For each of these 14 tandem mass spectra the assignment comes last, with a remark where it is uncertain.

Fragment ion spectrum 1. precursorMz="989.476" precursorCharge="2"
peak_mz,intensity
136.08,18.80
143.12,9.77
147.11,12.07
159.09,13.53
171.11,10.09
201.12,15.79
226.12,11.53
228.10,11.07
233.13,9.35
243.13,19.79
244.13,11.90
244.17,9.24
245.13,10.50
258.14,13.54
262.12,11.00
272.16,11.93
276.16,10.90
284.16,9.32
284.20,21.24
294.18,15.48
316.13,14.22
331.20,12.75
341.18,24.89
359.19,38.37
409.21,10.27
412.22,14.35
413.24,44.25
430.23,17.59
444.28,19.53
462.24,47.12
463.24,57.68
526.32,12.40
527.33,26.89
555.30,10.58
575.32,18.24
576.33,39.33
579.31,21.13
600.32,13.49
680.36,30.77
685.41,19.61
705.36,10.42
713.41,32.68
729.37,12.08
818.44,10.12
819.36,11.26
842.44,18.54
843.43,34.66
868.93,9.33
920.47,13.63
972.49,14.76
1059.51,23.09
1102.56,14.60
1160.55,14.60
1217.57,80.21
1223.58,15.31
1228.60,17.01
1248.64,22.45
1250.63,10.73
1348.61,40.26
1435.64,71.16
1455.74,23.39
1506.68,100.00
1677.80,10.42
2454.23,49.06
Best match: ISTGIASMGTSEYTGLDKF
Confidence: 0.99
Lower-ranked matches: -
Molecular formula: C86H136N20O31S | Organism: Nematostella vectensis | Precursor neutral mass: 1976.937 Da
Explained peaks: 294.18 -> y2, 409.21 -> y3, 579.31 -> y5, 680.36 -> y6, 1059.51 -> y9, 1160.55 -> y10, 1217.57 -> y11, 1348.61 -> y12, 1435.64 -> y13, 1506.68 -> y14, 201.12 -> b2, 359.19 -> b4, 284.16 -> b3-H2O, 341.18 -> b4-H2O, 331.20 -> a4, 272.16 -> TGI internal, 136.08 -> Y immonium

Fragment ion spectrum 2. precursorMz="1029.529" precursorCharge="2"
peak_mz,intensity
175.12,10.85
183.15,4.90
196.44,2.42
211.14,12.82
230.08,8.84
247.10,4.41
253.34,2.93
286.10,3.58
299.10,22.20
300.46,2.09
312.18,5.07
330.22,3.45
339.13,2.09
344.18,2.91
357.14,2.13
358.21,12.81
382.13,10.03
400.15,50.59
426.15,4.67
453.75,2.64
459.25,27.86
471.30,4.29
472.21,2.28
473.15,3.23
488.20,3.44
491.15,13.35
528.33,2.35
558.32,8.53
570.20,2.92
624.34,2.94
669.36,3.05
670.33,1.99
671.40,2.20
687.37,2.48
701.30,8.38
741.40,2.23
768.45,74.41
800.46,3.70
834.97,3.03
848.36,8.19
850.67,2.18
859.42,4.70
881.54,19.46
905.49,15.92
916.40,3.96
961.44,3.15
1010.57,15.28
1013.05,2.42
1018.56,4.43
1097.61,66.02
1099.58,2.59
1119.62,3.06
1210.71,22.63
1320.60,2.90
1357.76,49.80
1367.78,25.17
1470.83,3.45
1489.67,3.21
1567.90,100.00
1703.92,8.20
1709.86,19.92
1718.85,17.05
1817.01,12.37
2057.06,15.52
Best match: [Carbamyl]-ADC[Carbamidomethyl]TPIFLSEIPLVFHR
Confidence: 0.85
Lower-ranked matches: -
Molecular formula: C94H144N24O26S | Organism: Nematostella vectensis | Precursor neutral mass: 2057.043 Da
Explained peaks: 175.12 -> y1, 312.18 -> y2, 459.25 -> y3, 558.32 -> y4, 671.40 -> y5, 768.45 -> y6, 881.54 -> y7, 1010.57 -> y8, 1097.61 -> y9, 1210.71 -> y10, 1357.76 -> y11, 1470.83 -> y12, 1567.90 -> y13, 834.97 -> y14²⁺, 230.08 -> b2, 491.15 -> b4, 701.30 -> b6, 848.36 -> b7, 961.44 -> b8, 473.15 -> b4-H2O, 570.20 -> b5-H2O, 183.15 -> PI-CO internal, 211.14 -> PI internal, 358.21 -> PIF internal, 471.30 -> PIFL internal, 687.37 -> PIFLSE internal

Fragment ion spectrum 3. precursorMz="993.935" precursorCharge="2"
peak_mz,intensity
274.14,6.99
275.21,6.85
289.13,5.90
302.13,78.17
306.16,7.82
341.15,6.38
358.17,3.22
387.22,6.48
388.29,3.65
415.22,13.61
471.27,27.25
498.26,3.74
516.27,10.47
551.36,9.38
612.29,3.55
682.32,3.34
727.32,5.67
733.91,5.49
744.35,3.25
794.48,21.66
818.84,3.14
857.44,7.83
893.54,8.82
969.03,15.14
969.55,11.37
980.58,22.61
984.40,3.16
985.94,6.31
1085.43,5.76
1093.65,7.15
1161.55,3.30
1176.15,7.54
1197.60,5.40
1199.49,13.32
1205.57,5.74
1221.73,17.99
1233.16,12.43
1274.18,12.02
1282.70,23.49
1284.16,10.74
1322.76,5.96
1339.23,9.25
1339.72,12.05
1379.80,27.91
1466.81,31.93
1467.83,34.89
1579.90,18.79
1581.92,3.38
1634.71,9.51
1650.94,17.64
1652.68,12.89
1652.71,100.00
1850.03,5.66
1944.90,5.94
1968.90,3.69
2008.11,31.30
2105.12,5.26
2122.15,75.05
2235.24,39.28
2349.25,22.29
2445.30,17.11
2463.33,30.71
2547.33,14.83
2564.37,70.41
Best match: WFPGGELNTC[Carbamidomethyl]FNC[Carbamidomethyl]LDR at M+1
Confidence: 0.65
Lower-ranked matches: -
Precursor neutral mass: 1985.855 Da (M+1 peak)
Explained peaks: 984.40 -> y7, 1085.43 -> y8, 1199.49 -> y9, 1652.71 -> y14, 1634.71 -> y14-H2O, 306.16 -> a2

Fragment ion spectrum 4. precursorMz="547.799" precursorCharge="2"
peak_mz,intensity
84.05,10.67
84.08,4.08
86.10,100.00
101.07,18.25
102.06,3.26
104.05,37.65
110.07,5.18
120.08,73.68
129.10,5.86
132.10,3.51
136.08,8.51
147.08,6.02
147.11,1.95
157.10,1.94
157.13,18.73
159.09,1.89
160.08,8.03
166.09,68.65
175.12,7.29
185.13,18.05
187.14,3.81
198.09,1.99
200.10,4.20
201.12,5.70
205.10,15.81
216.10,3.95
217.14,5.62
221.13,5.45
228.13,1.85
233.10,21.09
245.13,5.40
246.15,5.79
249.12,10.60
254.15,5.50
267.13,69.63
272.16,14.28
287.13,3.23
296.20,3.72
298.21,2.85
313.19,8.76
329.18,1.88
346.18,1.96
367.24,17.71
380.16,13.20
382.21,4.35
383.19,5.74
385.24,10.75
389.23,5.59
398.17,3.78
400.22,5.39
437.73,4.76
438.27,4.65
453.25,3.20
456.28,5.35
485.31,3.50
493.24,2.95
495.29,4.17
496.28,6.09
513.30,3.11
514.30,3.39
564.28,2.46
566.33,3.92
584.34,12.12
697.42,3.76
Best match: LAQSLAIMTF
Confidence: 0.99
Lower-ranked matches: -
Molecular formula: C50H83N11O14S | Organism: Nematostella vectensis | Precursor neutral mass: 1093.583 Da
Explained peaks: 166.09 -> y1, 267.13 -> y2, 398.17 -> y3, 185.13 -> b2, 313.19 -> b3, 400.22 -> b4, 513.30 -> b5, 584.34 -> b6, 697.42 -> b7, 249.12 -> y2-H2O, 380.16 -> y3-H2O, 493.24 -> y4-H2O, 564.28 -> y5-H2O, 382.21 -> b4-H2O, 383.19 -> b4-NH3, 495.29 -> b5-H2O, 496.28 -> b5-NH3, 566.33 -> b6-H2O, 157.13 -> a2, 485.31 -> a5, 198.09 -> QS-H2O internal, 200.10 -> AQ internal, 201.12 -> SL internal, 205.10 -> MT-CO internal, 216.10 -> QS internal, 217.14 -> IM-CO internal, 233.10 -> MT internal, 245.13 -> IM internal, 254.15 -> SLA-H2O internal, 272.16 -> SLA internal, 287.13 -> AQS internal, 298.21 -> LAI internal, 329.18 -> QSL internal, 346.18 -> IMT internal, 385.24 -> SLAI internal, 84.05 -> Q-NH3 immonium, 86.10 -> L/I immonium, 101.07 -> Q immonium, 104.05 -> M immonium, 120.08 -> F immonium

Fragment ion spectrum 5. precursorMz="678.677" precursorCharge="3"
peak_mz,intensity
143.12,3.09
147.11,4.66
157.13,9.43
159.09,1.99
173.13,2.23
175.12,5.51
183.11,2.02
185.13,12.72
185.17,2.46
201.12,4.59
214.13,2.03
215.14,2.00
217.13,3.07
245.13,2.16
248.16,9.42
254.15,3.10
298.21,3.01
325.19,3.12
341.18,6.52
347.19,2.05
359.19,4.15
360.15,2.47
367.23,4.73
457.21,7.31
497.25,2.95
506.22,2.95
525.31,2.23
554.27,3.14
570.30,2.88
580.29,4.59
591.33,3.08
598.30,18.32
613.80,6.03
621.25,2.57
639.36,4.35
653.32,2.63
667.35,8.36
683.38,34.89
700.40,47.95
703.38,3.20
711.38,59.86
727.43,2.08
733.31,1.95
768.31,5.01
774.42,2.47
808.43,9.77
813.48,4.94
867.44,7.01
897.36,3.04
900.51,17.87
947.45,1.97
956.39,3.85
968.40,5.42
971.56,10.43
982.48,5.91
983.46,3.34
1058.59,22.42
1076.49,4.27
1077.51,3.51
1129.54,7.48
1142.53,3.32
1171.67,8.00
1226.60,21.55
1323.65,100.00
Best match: GRPGETLPPFDFETLETK
Confidence: 0.75
Lower-ranked matches: -
Precursor neutral mass: 2033.009 Da
Explained peaks: 147.11 -> y1, 248.16 -> y2, 591.33 -> y5, 867.44 -> y7, 982.48 -> y8, 1129.54 -> y9, 1226.60 -> y10, 613.80 -> y10²⁺, 1323.65 -> y11, 214.13 -> b2, 497.25 -> b5, 598.30 -> b6, 711.38 -> b7, 808.43 -> b8, 359.19 -> y3-H2O, 653.32 -> y11-H2O²⁺, 580.29 -> b6-H2O, 347.19 -> b7-H2O²⁺, 570.30 -> a6, 683.38 -> a7, 215.14 -> TL internal, 217.13 -> PF-CO internal, 245.13 -> PF internal, 360.15 -> PFD internal, 457.21 -> PPFD internal

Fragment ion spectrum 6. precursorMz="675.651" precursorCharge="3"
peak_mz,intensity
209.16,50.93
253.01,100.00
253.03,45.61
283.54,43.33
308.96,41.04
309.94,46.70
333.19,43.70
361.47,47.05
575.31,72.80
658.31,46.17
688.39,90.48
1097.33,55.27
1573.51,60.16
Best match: GMFFWDYGNAFLLEASR at M+1
Confidence: 0.60
Lower-ranked matches: -
Precursor neutral mass: 2023.931 Da (M+1 peak)
Explained peaks: 333.19 -> y3, 575.31 -> y5, 688.39 -> y6

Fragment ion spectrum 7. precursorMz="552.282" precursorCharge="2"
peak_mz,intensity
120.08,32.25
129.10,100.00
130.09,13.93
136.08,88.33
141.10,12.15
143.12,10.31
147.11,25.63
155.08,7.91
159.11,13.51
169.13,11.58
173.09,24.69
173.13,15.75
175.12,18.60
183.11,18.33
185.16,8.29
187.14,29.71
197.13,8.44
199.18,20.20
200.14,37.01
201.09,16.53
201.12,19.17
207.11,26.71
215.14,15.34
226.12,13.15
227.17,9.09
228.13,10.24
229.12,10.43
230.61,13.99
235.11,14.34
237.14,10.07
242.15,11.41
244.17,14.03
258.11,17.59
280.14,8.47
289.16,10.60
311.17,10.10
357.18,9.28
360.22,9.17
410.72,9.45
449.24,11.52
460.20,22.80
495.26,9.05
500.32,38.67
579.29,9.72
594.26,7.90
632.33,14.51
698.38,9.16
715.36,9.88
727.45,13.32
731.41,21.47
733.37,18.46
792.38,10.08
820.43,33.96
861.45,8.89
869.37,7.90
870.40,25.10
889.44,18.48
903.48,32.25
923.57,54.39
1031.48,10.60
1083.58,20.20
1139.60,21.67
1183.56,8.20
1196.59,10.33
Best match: AEGLTELNEK
Confidence: 0.85
Lower-ranked matches: -
Molecular formula: C46H78N12O19 | Organism: Nematostella vectensis | Precursor neutral mass: 1102.549 Da
Explained peaks: 147.11 -> y1, 733.37 -> y6, 903.48 -> y8, 201.09 -> b2, 258.11 -> b3, 129.10 -> y1-H2O, 130.09 -> y1-NH3, 715.36 -> y6-H2O, 173.09 -> a2

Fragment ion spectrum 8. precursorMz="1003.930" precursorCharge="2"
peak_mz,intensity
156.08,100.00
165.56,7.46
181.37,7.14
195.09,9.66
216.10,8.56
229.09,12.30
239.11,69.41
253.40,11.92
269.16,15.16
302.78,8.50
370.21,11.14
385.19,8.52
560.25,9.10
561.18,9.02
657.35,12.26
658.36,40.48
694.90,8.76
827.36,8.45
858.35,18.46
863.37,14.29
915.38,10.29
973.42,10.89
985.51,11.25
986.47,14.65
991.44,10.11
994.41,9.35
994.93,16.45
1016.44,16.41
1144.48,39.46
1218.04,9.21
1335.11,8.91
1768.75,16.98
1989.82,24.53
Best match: HTSYTC[Carbamidomethyl]IGATGPC[Carbamidomethyl]C[Carbamidomethyl]ATLH
Confidence: 0.90
Lower-ranked matches: -
Molecular formula: C82H127N25O28S3 | Organism: Nematostella vectensis | Precursor neutral mass: 2005.845 Da
Explained peaks: 156.08 -> y1, 269.16 -> y2, 370.21 -> y3, 858.35 -> y7, 915.38 -> y8, 1016.44 -> y9, 1144.48 -> y11, 1768.75 -> y16, 239.11 -> b2, 863.37 -> b7, 991.44 -> b9, 973.42 -> b9-H2O, 994.93 -> precursor-H2O²⁺

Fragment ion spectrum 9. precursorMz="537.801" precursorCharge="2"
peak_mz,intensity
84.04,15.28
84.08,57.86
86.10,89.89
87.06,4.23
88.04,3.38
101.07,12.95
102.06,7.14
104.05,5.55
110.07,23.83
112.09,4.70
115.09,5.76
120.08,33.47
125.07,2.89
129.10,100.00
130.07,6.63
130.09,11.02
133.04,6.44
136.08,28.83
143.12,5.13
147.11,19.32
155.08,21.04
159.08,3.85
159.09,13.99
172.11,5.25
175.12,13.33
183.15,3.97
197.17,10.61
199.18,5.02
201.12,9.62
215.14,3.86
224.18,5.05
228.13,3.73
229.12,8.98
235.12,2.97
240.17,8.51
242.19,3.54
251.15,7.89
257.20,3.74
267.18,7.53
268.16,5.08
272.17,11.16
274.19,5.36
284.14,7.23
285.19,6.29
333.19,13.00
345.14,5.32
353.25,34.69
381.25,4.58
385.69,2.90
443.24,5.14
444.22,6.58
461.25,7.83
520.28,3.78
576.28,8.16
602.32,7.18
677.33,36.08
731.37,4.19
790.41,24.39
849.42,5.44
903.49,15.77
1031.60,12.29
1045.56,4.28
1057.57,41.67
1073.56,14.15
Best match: [Carbamyl]-KLLTDQWK
Confidence: 0.90
Lower-ranked matches: -
Molecular formula: C49H79N13O14 | Precursor neutral mass: 1073.587 Da
Explained peaks: 147.11 -> y1, 333.19 -> y2, 461.25 -> y3, 576.28 -> y4, 677.33 -> y5, 790.41 -> y6, 903.49 -> y7, 172.11 -> b1, 285.19 -> b2, 129.10 -> y1-H2O, 130.09 -> y1-NH3, 444.22 -> y3-NH3, 443.24 -> y7-H2O²⁺, 267.18 -> b2-H2O, 268.16 -> b2-NH3, 381.25 -> b3-NH3, 257.20 -> a2, 84.04 -> Q-NH3 immonium, 84.08 -> K-NH3 immonium, 86.10 -> L/I immonium, 88.04 -> D immonium, 101.07 -> Q immonium, 159.09 -> W immonium

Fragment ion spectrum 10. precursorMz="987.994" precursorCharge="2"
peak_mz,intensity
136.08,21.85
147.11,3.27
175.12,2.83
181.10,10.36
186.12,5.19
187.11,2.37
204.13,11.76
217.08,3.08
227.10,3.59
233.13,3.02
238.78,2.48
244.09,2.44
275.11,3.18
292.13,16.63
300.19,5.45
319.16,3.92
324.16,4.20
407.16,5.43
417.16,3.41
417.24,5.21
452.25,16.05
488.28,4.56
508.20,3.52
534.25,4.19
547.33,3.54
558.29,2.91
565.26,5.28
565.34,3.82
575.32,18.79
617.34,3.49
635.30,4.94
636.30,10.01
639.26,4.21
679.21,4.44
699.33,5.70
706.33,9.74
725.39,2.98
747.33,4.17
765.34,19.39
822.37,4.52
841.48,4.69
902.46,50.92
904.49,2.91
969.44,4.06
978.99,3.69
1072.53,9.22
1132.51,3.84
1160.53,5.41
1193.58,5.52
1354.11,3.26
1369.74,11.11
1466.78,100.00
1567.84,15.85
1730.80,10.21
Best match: YQDTPPEKIPVATSQDGK at M+1
Confidence: 0.99
Lower-ranked matches: -
Molecular formula: C86H136N22O31 | Organism: Nematostella vectensis | Precursor neutral mass: 1973.973 Da (M+1 peak)
Explained peaks: 147.11 -> y1, 204.13 -> y2, 319.16 -> y3, 534.25 -> y5, 635.30 -> y6, 706.33 -> y7, 902.46 -> y9, 1369.74 -> y13, 1466.78 -> y14, 1567.84 -> y15, 292.13 -> b2, 407.16 -> b3, 508.20 -> b4, 1072.53 -> b9, 186.12 -> y2-H2O, 187.11 -> y2-NH3, 725.39 -> y14-NH3²⁺, 275.11 -> b2-NH3, 978.99 -> precursor-NH3²⁺, 217.08 -> DT internal, 227.10 -> PE internal, 244.09 -> QD internal, 324.16 -> PPE internal, 452.25 -> PPEK internal, 565.34 -> PPEKI internal, 136.08 -> Y immonium

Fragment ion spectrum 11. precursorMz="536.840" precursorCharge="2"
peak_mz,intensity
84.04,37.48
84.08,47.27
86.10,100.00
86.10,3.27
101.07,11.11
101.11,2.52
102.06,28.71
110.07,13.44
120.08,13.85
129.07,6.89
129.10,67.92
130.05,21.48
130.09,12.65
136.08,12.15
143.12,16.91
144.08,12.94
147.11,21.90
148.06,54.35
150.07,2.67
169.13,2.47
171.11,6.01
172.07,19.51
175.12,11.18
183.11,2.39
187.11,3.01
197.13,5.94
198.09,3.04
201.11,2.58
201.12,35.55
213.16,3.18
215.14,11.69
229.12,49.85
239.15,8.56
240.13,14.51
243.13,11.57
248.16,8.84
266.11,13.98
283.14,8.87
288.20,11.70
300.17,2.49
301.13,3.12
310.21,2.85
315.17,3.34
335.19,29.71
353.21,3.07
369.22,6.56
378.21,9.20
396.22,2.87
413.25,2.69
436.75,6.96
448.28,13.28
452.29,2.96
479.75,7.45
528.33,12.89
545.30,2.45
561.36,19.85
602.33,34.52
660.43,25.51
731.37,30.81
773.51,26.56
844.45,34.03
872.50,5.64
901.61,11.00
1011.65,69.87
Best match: [Carbamyl]-QKLVLLSTK
Confidence: 0.80
Lower-ranked matches: -
Precursor neutral mass: 1071.665 Da
Explained peaks: 147.11 -> y1, 248.16 -> y2, 335.19 -> y3, 448.28 -> y4, 561.36 -> y5, 660.43 -> y6, 773.51 -> y7, 901.61 -> y8, 172.07 -> b1, 300.17 -> b2, 413.25 -> b3, 129.10 -> y1-H2O, 130.09 -> y1-NH3, 283.14 -> b2-NH3, 396.22 -> b3-NH3, 144.08 -> a1, 528.33 -> precursor-NH3²⁺, 84.04 -> Q-NH3 immonium, 84.08 -> K-NH3 immonium, 86.10 -> L/I immonium, 101.07 -> Q immonium, 101.11 -> K immonium

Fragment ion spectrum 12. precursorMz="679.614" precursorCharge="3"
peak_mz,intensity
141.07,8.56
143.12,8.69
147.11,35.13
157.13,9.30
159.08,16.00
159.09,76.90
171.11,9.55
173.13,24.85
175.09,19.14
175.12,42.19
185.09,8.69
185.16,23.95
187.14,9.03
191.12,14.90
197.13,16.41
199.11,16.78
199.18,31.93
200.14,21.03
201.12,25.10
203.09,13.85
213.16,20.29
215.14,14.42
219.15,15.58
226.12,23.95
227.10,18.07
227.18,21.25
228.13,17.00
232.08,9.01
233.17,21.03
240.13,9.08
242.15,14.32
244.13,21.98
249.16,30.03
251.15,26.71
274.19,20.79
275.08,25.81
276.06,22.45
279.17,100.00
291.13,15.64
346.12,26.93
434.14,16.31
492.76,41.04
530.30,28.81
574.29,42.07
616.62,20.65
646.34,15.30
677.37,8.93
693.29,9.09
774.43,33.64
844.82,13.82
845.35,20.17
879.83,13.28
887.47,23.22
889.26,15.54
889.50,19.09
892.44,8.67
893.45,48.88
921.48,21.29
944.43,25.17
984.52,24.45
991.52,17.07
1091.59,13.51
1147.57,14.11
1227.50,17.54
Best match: ASDC[Carbamidomethyl]YNC[Carbamidomethyl]LKDWC[Carbamidomethyl]NAFL
Confidence: 0.60
Lower-ranked matches: -
Precursor neutral mass: 2035.820 Da
Explained peaks: 279.17 -> y2, 159.08 -> b2, 434.14 -> b4, 1227.50 -> b10, 879.83 -> b14²⁺, 141.07 -> b2-H2O, 159.09 -> W immonium

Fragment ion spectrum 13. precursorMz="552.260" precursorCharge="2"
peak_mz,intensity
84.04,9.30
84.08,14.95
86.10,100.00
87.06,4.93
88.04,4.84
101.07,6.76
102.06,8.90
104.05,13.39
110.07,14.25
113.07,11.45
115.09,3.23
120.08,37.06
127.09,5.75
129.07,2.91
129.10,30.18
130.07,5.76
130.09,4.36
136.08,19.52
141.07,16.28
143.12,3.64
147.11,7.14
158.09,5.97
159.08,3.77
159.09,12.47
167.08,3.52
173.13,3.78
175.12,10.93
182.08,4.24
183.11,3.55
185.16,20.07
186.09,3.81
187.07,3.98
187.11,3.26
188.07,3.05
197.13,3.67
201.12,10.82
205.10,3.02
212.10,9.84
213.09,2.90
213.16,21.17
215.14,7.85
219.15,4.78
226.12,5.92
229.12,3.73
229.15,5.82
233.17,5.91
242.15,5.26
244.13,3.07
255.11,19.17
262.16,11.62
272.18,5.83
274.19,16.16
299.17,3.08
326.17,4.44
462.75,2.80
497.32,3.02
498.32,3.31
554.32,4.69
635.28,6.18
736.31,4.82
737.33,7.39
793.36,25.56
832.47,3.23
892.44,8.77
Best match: [Carbamyl]-PNLTMDDVR
Confidence: 0.40
Lower-ranked matches: -
Precursor neutral mass: 1102.505 Da
Explained peaks: 175.12 -> y1, 274.19 -> y2, 635.28 -> y5, 141.07 -> b1, 255.11 -> b2, 158.09 -> y1-NH3, 113.07 -> a1, 86.10 -> L/I immonium, 87.06 -> N immonium, 88.04 -> D immonium, 104.05 -> M immonium

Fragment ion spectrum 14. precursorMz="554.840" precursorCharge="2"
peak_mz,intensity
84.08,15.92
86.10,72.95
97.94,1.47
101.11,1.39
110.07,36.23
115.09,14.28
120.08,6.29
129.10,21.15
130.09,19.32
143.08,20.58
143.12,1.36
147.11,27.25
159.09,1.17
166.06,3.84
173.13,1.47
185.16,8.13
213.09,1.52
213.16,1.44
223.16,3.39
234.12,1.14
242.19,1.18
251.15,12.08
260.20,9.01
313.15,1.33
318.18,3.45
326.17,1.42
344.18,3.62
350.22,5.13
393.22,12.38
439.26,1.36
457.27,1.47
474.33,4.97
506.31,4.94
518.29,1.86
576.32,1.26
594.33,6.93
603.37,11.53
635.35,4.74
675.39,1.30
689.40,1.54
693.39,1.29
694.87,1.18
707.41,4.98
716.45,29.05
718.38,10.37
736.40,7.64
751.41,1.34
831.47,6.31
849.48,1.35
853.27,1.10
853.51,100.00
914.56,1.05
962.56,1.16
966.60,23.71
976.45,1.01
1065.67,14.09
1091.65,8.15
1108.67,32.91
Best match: [Carbamyl]-VIHLETLLK
Confidence: 0.85
Lower-ranked matches: -
Molecular formula: C51H89N13O14 | Precursor neutral mass: 1107.665 Da
Explained peaks: 147.11 -> y1, 260.20 -> y2, 474.33 -> y4, 603.37 -> y5, 716.45 -> y6, 853.51 -> y7, 966.60 -> y8, 143.08 -> b1, 393.22 -> b3, 506.31 -> b4, 635.35 -> b5, 318.18 -> b5²⁺, 736.40 -> b6, 849.48 -> b7, 962.56 -> b8, 129.10 -> y1-H2O, 130.09 -> y1-NH3, 242.19 -> y2-H2O, 350.22 -> y6-NH3²⁺, 718.38 -> b6-H2O, 831.47 -> b7-H2O, 115.09 -> a1, 1108.67 -> precursor, 223.16 -> IH-CO internal, 251.15 -> IH internal, 326.17 -> LET-H2O internal, 344.18 -> LET internal, 457.27 -> LETL internal, 84.08 -> K-NH3 immonium, 86.10 -> L/I immonium, 101.11 -> K immonium, 110.07 -> H immonium

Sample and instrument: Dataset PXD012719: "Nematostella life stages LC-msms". The sample originates from Nematostella vectensis. Enzyme used for proteolysis: trypsin. The peptides were measured on Q Exactive. Fragment peaks have been charge-reduced to 1+ wherever their charge could be determined.